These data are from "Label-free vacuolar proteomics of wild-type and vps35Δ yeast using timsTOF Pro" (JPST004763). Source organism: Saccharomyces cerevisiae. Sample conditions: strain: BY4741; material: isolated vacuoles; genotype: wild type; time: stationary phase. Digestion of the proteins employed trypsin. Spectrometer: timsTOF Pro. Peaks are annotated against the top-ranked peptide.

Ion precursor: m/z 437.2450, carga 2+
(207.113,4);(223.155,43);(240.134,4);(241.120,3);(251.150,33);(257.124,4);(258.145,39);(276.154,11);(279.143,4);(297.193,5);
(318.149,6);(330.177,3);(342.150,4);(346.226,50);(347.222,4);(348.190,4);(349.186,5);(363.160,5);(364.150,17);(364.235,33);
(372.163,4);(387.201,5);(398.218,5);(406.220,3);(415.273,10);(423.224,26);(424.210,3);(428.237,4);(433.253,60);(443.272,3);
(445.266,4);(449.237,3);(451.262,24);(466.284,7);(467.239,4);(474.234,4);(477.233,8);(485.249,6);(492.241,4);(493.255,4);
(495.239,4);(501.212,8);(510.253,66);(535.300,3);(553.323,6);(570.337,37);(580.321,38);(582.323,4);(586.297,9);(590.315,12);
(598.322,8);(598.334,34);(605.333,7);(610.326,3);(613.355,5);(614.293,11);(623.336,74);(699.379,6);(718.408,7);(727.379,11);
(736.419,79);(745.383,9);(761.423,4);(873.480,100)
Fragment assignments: y2 +EK at 276.154, y3 +F at 423.224, y4 +S at 510.253, y5 +I at 623.336, y6 +L at 736.419, b2 +HL at 251.150, b3 +I at 364.235, b4 +S at 451.262, b5 +F at 598.334, b6 +E at 727.379, y2-H2O at 258.145, y4-H2O at 492.241, y5-H2O at 605.333, y6-H2O at 718.408, b3-H2O at 346.226, b4-H2O at 433.253, b5-H2O at 580.321, a2 at 223.155, a5 at 570.337, a6 at 699.379, parent-H2O 2+ at 428.237, parent at 873.480, int ISF at 348.190, int SFE at 364.150, int ISFE at 477.233
Peptide matches:
1) HLISFEK | 0.99
Matched intensity: 80% | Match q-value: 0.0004 | Organism: Saccharomyces cerevisiae | Measured neutral mass: 872.475 Da | Residues whose order the peaks leave open: none